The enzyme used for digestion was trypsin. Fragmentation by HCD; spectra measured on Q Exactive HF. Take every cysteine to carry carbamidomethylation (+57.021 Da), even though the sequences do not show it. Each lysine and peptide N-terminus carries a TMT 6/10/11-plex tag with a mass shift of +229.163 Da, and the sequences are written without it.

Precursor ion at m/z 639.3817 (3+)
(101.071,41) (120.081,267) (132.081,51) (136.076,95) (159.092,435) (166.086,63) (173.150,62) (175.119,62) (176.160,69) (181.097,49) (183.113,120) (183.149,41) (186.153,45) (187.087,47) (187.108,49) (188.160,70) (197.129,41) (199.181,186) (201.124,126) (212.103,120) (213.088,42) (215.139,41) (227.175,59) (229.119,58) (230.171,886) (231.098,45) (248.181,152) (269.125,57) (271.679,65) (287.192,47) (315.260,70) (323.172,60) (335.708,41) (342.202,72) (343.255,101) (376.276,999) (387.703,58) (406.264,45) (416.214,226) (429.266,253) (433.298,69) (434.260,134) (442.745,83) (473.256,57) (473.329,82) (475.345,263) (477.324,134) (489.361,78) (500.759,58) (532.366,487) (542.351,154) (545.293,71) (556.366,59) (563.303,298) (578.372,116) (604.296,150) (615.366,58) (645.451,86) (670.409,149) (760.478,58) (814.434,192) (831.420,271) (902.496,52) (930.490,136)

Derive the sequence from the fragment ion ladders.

The precursor, m/z 639.3817 with charge state 3+, has neutral mass 1915.123 Da.

y ions: C-terminus first, starting mass water plus a proton (19.018):
y1 376.276: +357.258 = K(+229.16)
y2 475.345: +99.069 = V
y3 532.366: +57.021 = G
y4 645.451: +113.085 = L/I
y5 760.478: +115.027 = D
Gap between the last y ion and the whole peptide (MH+): 1155.65 = an open gap

b series, read from the N-terminus, starting from a proton (1.007):
b1 287.192: +286.185 = G with the terminal +229.16
b2 434.260: +147.068 = F
b3 563.303: +129.043 = E
b 831.420: +268.117 = a gap (could be H + M, in either order)
b 930.490: +99.070 = V

Given the precursor mass, the b ion at 930.490 and the y ion at 760.478 break bonds that are 226.17 apart: tentatively L/I + L/I

Putting the steps together: GFE(268.117 Da)V(226.17 Da)DLGVK. This is not a full sequence. Read L as L or I.

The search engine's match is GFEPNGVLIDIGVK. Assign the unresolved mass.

- PNG: calculated 268.117, observed 268.117
- LI: calculated 226.168, observed 226.17
Peptide mass: 1915.118 Da (calculated).

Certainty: 99%
Fragment ions:
m/z 120.081: imm F
m/z 230.171: intact tag
m/z 269.125: int PNG
m/z 287.192: b1
m/z 342.202: int LID
m/z 376.276: y1
m/z 406.264: a2
m/z 434.260: b2
m/z 475.345: y2
m/z 532.366: y3
m/z 545.293: b3-H2O
m/z 563.303: b3
m/z 645.451: y4
m/z 760.478: y5
m/z 831.420: b6
m/z 902.496: a7
m/z 930.490: b7